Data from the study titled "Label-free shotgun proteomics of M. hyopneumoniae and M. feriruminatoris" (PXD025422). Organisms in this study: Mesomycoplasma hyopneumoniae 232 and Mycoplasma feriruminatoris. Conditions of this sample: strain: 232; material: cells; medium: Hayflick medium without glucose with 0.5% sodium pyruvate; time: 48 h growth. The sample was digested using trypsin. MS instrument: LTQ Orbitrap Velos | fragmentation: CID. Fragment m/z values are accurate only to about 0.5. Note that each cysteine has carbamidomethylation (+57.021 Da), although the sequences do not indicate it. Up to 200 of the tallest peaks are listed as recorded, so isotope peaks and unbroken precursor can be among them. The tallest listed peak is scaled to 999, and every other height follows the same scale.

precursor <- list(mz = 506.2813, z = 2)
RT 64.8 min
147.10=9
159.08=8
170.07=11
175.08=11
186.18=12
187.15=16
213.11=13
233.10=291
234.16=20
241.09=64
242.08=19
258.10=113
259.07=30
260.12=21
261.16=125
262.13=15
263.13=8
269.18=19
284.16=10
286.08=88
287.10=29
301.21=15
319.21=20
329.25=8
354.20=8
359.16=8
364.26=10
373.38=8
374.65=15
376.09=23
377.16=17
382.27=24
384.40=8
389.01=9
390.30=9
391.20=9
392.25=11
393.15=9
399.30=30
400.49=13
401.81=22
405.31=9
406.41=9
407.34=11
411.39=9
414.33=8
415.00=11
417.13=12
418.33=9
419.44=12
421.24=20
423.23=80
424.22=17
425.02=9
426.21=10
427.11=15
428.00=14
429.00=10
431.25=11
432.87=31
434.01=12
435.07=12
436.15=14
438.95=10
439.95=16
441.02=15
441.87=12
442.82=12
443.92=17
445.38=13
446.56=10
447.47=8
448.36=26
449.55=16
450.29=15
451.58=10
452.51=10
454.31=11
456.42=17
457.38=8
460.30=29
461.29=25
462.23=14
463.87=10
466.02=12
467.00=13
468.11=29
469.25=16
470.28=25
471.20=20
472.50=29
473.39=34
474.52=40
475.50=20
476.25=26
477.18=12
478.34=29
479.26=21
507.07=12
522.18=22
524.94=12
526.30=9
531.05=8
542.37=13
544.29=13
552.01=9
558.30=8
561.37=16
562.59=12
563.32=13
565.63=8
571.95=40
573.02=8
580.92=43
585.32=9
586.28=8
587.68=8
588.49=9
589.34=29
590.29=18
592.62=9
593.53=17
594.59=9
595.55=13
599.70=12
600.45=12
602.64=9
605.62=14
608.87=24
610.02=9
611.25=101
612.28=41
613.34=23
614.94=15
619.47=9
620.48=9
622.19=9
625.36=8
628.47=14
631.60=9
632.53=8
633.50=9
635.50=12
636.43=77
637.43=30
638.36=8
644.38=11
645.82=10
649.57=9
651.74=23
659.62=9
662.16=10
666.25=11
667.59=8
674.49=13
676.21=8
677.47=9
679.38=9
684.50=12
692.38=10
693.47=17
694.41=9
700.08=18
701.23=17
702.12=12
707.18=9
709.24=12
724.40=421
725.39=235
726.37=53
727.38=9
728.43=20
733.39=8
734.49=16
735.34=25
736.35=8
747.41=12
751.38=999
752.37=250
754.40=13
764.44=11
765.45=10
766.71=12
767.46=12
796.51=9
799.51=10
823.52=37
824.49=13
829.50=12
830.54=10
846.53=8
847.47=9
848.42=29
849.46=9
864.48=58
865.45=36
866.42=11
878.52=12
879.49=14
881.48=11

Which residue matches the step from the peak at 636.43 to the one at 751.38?
Here the gap is 114.95, a match for aspartate (D) with its residue mass of 115.03.

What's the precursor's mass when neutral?
(m/z − 1.00728) × 2 = 1010.548 Da.

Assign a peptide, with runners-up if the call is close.
FIDNVYLK [99%]

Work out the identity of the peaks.
423.23 (y3 +YLK) | 636.43 (y5 +NV) | 751.38 (y6 +D) | 864.48 (y7 +I) | 261.16 (b2 +FI) | 376.09 (b3 +D) | 589.34 (b5 +NV) | 752.37 (b6 +Y) | 865.45 (b7 +L) | 735.34 (b6-NH3) | 848.42 (b7-NH3) | 233.10 (a2) | 724.40 (a6) | 424.22 (y3 iso1) | 637.43 (y5 iso1) | 736.35 (b6-NH3 iso1) | 849.46 (b7-NH3 iso1) | 866.42 (b7 iso1)

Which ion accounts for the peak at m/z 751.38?
At m/z 751.38: y6, corresponding to the last 6 residues (DNVYLK), charge 1+.